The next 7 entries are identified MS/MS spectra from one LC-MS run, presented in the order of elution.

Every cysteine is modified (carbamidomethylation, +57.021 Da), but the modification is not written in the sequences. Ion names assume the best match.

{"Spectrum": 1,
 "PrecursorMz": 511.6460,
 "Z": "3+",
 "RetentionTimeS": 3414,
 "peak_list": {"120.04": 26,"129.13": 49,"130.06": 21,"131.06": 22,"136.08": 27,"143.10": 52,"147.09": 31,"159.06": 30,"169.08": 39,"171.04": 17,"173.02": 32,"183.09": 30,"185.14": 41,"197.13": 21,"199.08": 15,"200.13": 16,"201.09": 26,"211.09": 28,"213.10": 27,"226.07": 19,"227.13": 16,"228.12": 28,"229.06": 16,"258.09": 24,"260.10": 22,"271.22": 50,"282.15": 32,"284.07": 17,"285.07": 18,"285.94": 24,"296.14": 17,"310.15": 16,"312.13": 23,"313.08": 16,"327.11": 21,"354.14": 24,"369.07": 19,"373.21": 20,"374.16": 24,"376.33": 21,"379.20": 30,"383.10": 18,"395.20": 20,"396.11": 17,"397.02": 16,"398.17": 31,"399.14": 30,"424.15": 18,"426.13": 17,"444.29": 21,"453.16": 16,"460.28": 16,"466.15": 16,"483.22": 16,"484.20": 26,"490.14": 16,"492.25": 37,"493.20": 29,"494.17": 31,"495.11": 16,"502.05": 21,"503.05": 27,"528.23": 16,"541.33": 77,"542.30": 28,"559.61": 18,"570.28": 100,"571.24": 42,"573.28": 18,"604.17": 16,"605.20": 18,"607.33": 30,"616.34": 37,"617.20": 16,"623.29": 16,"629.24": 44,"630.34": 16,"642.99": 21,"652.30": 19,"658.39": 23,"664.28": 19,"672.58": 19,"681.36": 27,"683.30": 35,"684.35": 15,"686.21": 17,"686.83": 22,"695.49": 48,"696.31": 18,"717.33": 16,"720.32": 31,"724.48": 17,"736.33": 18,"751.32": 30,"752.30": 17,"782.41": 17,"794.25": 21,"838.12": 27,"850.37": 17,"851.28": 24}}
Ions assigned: y1 147.09 | a2 185.14 | b2 213.10 | y2-NH3 258.09 | b3-NH3 310.15 | b3 327.11 | y3 374.16 | b7 2+ 376.33 | b4 398.17 | y5 570.28 | y5 iso1 571.24 | b6 623.29 | y6 683.30 | y6 iso1 684.35 | b7 751.32 | b7 iso1 752.30 | y7 782.41 | b8 850.37
Putative peptide: LVNAPQQVIPVVQK, probability 99%
Precursor mass error: +4.9 ppm | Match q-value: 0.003

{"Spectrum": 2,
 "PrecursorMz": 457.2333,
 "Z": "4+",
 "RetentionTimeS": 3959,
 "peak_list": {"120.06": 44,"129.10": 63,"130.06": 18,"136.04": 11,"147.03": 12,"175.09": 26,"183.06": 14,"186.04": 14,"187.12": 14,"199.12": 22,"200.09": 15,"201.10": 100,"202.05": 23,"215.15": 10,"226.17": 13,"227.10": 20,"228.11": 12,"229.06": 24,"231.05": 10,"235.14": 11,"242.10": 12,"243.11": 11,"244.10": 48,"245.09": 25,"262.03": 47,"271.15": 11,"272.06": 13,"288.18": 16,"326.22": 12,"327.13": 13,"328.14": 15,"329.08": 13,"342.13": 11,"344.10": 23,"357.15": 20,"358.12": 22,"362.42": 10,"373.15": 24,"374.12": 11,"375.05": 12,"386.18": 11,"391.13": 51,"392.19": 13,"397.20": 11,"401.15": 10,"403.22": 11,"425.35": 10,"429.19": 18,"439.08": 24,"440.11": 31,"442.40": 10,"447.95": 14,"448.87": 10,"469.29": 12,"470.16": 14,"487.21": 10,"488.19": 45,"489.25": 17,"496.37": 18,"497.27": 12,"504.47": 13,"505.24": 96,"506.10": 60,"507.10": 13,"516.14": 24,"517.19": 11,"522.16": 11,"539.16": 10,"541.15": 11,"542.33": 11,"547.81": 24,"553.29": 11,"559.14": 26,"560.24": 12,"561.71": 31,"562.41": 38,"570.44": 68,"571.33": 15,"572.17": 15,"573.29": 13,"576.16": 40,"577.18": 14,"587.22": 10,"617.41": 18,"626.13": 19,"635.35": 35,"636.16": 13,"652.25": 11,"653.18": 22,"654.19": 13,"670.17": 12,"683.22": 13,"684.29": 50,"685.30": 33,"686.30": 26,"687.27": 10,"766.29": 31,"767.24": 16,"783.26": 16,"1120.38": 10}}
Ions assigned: immonium F 120.06 | y1 175.09 | y2-H2O 244.10 | y2 262.03 | b5 2+ 327.13 | b3-H2O or y3-H2O 373.15 | y3 or b3 391.13 | b7 2+ 447.95 | b4-H2O 488.19 | b4-H2O iso1 489.25 | y4 or b8 2+ 505.24 | y5-NH3 559.14 | y5-NH3 iso1 560.24 | b9 2+ 561.71 | y5 576.16 | y5 iso1 577.18 | y10 2+ 587.22 | b5 653.18 | b6 766.29 | b6 iso1 767.24
Putative peptide: KFDDFLKDLQANESR, probability 98%
Precursor mass error: +1.9 ppm | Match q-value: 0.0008

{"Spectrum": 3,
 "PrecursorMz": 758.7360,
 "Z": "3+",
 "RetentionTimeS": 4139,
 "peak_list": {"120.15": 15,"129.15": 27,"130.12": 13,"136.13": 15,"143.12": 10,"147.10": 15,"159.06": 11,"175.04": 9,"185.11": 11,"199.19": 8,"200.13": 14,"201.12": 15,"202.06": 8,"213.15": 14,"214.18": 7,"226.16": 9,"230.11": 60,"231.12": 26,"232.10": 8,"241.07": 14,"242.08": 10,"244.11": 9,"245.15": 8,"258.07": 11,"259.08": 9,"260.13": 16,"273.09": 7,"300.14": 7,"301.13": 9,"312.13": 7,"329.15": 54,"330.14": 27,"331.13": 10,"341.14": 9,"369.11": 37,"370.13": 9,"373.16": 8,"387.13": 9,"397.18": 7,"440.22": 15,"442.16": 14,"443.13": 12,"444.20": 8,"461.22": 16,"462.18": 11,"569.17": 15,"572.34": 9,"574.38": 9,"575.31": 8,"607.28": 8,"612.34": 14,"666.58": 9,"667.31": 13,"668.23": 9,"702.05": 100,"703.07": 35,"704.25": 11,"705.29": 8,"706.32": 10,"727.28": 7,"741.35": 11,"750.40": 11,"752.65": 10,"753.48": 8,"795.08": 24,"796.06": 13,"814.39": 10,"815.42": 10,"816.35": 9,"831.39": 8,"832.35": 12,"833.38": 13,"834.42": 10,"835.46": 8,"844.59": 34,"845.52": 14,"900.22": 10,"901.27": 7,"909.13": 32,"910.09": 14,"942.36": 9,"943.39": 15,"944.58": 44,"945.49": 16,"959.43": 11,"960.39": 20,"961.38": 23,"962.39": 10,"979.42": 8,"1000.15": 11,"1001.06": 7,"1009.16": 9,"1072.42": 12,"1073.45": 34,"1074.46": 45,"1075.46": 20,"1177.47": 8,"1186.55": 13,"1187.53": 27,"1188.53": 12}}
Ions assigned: immonium F 120.15 | y1-H2O 129.15 | y1 147.10 | b2-H2O 241.07 | y2 260.13 | b3-H2O 369.11 | b3-H2O iso1 370.13 | y3 373.16 | b3 387.13 | b4-H2O 440.22 | b5-H2O 569.17 | y12 2+ 702.05 | y6 706.32 | y14 2+ 795.08 | y15 2+ 844.59 | y16 2+ 909.13 | y17 2+ 944.58 | y19 2+ 1073.45
Putative peptide: EEQAEVADPKDLDKVSFLLK, probability 99%
Precursor mass error: +3.1 ppm | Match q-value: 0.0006

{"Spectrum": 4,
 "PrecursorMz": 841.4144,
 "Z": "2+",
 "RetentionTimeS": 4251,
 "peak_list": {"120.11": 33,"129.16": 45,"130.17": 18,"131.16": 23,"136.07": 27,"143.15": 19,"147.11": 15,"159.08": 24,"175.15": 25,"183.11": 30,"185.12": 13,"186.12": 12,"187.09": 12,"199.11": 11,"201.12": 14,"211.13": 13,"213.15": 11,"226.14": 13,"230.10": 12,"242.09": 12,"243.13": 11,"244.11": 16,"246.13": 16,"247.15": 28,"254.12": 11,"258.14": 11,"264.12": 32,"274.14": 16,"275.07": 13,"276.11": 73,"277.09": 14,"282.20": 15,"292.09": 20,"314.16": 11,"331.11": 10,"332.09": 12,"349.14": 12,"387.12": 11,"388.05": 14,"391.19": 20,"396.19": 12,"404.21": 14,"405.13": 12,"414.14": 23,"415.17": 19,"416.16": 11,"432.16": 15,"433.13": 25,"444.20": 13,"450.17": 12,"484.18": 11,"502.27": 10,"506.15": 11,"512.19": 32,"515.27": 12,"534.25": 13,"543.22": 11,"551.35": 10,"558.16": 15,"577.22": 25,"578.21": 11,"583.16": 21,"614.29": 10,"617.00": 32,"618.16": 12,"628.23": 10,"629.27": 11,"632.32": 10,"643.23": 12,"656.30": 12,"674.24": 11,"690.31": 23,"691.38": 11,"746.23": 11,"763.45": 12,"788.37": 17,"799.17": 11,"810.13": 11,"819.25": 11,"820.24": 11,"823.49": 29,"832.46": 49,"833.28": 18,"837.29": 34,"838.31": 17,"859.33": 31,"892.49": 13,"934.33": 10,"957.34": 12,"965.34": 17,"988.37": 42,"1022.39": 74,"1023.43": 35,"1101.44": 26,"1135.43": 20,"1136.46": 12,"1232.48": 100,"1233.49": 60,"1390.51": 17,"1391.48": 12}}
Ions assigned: immonium F 120.11 | immonium Y 136.07 | y1 175.15 | y2-H2O 258.14 | a2 264.12 | b2-H2O 274.14 | y2 276.11 | b2 292.09 | b3-H2O 331.11 | b3-NH3 332.09 | b3 349.14 | y3 391.19 | b4-H2O 432.16 | b4-NH3 433.13 | b4 450.17 | y4 506.15 | y9 2+ 512.19 | y5 577.22 | y5 iso1 578.21 | y11 2+ 617.00 | a6 632.32 | b6-NH3 643.23 | y6 690.31 | y6 iso1 691.38 | p-H2O 2+ 832.46 | y7 837.29 | y7 iso1 838.31 | y8 965.34 | y9 1022.39 | y9 iso1 1023.43 | y10 1135.43 | y10 iso1 1136.46 | y11 1232.48 | y11 iso1 1233.49 | y13 1390.51 | y13 iso1 1391.48
Putative peptide: QYGTPLGQFIADDTR, probability 99%
Precursor mass error: +2.1 ppm | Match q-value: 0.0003

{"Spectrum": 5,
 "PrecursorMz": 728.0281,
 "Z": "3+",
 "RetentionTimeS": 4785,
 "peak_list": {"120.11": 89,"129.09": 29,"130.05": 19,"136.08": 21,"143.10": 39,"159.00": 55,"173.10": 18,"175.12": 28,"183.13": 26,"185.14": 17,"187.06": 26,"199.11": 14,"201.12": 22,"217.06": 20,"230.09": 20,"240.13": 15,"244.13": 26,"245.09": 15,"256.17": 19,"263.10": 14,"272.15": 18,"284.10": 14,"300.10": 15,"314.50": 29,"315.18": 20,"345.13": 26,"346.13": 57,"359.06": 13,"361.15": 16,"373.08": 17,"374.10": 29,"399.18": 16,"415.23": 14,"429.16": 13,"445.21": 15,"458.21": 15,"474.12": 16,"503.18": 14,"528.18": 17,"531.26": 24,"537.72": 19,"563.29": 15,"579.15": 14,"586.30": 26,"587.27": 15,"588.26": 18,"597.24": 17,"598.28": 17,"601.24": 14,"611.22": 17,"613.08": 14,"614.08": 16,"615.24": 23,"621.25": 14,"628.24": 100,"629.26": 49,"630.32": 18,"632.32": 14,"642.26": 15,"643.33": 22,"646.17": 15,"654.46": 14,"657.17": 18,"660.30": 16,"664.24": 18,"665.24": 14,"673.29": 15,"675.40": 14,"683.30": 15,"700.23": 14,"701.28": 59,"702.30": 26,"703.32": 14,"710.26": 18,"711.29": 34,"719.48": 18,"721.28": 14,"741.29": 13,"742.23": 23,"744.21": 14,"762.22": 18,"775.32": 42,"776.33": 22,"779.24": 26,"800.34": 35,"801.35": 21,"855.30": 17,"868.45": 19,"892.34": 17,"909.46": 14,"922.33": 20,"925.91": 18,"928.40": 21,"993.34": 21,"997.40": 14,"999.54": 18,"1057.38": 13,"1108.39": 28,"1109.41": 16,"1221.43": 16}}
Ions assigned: immonium F 120.11 | y1 175.12 | b2-H2O 217.06 | y3 345.13 | b3-H2O 346.13 | y4 458.21 | b10 2+ 563.29 | y5 586.30 | b11 2+ 628.24 | y6 701.28 | y6 iso1 702.30 | y12 2+ 711.29 | b13 2+ 741.29 | b7 762.22 | y7 800.34 | y7 iso1 801.35 | y8 928.40
Putative peptide: FSEPTTVFTDEQVDQLGLR, probability 99%
Precursor mass error: +1.6 ppm | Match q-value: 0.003

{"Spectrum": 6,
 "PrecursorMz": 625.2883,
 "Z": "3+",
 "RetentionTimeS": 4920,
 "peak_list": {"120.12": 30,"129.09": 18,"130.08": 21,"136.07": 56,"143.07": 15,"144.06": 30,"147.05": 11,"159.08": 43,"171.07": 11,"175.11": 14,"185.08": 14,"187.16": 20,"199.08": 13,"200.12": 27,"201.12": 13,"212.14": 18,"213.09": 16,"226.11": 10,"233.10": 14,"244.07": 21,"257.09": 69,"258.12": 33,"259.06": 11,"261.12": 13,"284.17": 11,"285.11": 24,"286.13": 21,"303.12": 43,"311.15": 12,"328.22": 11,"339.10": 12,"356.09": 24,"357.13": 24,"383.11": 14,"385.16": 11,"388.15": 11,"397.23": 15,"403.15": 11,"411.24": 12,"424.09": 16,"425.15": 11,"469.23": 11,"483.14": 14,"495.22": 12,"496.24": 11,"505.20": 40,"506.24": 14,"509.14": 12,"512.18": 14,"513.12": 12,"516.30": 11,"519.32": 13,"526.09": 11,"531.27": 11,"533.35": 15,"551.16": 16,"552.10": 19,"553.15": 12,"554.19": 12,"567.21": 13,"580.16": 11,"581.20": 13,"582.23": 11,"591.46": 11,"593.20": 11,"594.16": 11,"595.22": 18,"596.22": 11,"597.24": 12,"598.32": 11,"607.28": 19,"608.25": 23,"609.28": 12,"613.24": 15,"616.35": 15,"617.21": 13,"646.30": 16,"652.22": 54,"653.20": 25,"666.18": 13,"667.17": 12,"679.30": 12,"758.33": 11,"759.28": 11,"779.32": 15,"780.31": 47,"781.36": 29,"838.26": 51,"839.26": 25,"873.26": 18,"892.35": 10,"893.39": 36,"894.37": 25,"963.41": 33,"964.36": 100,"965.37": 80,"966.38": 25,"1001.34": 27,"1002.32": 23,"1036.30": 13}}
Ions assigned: immonium F 120.12 | immonium Y 136.07 | immonium W 159.08 | y1 175.11 | y2-H2O 285.11 | y2 303.12 | y4 505.20 | y4 iso1 506.24 | b5 512.18 | b6-H2O 595.22 | b6 613.24 | y5 652.22 | y5 iso1 653.20 | y6 838.26 | y6 iso1 839.26 | b8 or y14 2+ 873.26 | y7 1001.34 | b9 1036.30
Putative peptide: EGIDPTPYYWFSDQR, probability 99%
Precursor mass error: +6.0 ppm | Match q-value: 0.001

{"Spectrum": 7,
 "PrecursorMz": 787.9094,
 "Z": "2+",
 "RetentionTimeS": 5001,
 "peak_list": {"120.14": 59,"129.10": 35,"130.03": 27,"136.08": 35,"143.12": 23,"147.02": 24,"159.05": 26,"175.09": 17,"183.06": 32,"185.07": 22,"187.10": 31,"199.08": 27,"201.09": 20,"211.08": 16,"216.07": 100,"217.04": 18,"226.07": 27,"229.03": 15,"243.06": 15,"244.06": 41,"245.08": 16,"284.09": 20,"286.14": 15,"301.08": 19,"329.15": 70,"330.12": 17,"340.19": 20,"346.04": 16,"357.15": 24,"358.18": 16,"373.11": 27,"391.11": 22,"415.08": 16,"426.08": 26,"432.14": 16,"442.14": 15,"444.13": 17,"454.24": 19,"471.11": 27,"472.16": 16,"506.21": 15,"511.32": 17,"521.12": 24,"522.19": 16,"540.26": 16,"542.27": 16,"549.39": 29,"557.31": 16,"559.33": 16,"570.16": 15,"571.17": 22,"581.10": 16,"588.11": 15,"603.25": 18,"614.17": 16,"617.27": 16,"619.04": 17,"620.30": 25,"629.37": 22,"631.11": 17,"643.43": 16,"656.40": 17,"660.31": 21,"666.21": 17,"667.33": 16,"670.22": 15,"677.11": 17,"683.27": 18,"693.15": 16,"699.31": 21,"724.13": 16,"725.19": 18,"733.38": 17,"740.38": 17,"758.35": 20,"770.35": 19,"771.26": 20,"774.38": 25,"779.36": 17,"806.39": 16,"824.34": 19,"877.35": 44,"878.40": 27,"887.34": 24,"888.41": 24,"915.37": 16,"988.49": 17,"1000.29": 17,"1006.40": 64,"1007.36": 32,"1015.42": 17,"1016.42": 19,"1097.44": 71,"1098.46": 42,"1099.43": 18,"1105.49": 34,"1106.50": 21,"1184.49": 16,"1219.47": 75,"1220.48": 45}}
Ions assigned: immonium F 120.14 | y1-H2O 129.10 | y1 147.02 | a2 216.07 | b2-H2O 226.07 | y2-NH3 243.06 | b2 244.06 | y3 or b3-H2O 373.11 | b3 391.11 | y4-H2O 426.08 | y4 444.13 | y5-H2O or y10-H2O 2+ 540.26 | y10 2+ 549.39 | y6 629.37 | b6-H2O 670.22 | y7 758.35 | y8 887.34 | y9 or b9-NH3 1000.29 | y10 1097.44 | y10 iso1 1098.46 | y11 1184.49
Putative peptide: ENFSPLEEANALLK, probability 99%
Precursor mass error: +3.5 ppm | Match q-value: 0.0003

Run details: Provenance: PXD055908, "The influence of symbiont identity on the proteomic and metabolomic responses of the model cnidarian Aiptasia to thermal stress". This one is from Exaiptasia diaphana. The study asks how the identity of the dinoflagellate symbiont (native Breviolum minutum versus non-native Symbiodinium microadriaticum or Durusdinium trenchii) shapes the host proteome and metabolome response of the anemone Aiptasia to heat stress. Inoculated anemones were kept at control temperature or ramped to 32 °C, with 5 replicate jars per symbiont and temperature, and the host fraction was analysed. Experimental condition: material: host tissue fraction (symbionts removed). enzyme=trypsin. The fragmentation method was HCD, and the measurements were made on Orbitrap Fusion Lumos. Low-resolution MS/MS; allow 0.5 m/z on fragment masses.